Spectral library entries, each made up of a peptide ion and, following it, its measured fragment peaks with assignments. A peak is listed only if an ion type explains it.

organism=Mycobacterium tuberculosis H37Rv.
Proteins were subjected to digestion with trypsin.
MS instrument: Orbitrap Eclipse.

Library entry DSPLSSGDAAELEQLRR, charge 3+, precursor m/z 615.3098
175.071	10	a2
175.119	23	y1
244.092	5	GDA internal
272.124	6	a3
282.110	7	b3-18
407.749	5	y6(2+)
543.308	32	y9(2+)
629.330	10	y11(2+)
672.848	24	y12(2+)
716.364	100	y13(2+)
763.902	8	y14-18(2+)
772.907	49	y14(2+)
797.467	5	y6-17
821.431	20	y15(2+)
997.544	5	y8-17
Match confidence: 99%

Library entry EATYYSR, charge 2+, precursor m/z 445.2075
136.076	65	immonium Y
158.092	9	y1-17
173.092	21	a2
175.119	25	y1
183.076	11	b2-18
245.125	11	y2-17
262.151	40	y2
284.125	6	b3-18
407.204	5	y3-18
408.189	8	y3-17
425.215	100	y3
588.278	48	y4
689.325	38	y5
760.361	6	y6
Match confidence: 99%

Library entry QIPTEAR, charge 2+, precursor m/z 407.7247
158.092	5	y1-17
171.113	4	PT-28 internal
175.119	36	y1
199.108	4	PT internal
214.155	41	a2
224.140	5	b2-18
229.130	3	y2-17
242.151	5	b2
246.157	23	y2
287.153	14	y5(2+)
343.694	4	y6(2+)
375.201	6	y3
476.248	26	y4
555.293	6	y5-18
573.302	100	y5
Match confidence: 99%